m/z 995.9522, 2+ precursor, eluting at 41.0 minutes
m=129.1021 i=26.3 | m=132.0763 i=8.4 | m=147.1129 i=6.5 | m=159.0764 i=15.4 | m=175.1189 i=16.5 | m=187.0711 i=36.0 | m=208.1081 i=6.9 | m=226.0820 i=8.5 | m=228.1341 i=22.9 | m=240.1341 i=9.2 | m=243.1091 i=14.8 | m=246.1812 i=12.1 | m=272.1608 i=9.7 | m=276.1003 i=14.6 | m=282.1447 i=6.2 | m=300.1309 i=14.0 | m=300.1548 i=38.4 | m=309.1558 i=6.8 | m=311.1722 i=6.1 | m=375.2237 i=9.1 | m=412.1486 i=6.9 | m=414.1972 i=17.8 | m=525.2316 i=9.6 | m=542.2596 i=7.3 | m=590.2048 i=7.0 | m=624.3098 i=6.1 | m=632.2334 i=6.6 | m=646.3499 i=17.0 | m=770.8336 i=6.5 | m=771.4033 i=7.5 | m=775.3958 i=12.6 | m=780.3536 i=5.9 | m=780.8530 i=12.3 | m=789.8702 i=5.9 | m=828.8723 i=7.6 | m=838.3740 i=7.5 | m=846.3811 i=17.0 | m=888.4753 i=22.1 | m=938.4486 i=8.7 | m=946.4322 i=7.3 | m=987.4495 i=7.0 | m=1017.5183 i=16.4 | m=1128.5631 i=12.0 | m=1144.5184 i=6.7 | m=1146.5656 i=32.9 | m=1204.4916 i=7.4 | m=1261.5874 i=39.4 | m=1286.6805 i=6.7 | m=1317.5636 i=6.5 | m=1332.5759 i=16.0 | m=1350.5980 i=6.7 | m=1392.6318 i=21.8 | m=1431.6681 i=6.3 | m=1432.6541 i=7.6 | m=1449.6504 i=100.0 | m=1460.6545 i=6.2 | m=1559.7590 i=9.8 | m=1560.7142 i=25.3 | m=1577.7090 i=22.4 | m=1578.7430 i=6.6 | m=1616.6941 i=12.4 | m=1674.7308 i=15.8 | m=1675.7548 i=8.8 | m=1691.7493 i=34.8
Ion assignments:
246.1812 → y2 +KV
375.2237 → y3 +E
646.3499 → y5 +RD
775.3958 → y6 +E
888.4753 → y7 +L
1017.5183 → y8 +E
1146.5656 → y9 +E
1261.5874 → y10 +D
1392.6318 → y11 +M
1449.6504 → y12 +G
1577.7090 → y13 +Q
1691.7493 → y14 +N
846.3811 → y14²⁺
938.4486 → y16²⁺ +AI
187.0711 → b2 +DA
300.1548 → b3 +I
414.1972 → b4 +N
542.2596 → b5 +Q
1616.6941 → b14
1128.5631 → y9-H2O
780.3536 → y13-H2O²⁺
780.8530 → y13-NH3²⁺
1674.7308 → y14-NH3
282.1447 → b3-H2O
525.2316 → b5-NH3
159.0764 → a2
272.1608 → a3
987.4495 → precursor-NH3²⁺
228.1341 → int(IN)
243.1091 → int(NQ)
300.1309 → int(NQG)
Suggested sequence: DAINQGMDEELERDEKV
How sure: 99%
Elemental formula: C80H131N23O34S
Error: -2.6 ppm
Share of listed intensity explained: 68%
Species: Homo sapiens

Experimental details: The biological source of the sample is Homo sapiens. The method of fragmentation was HCD.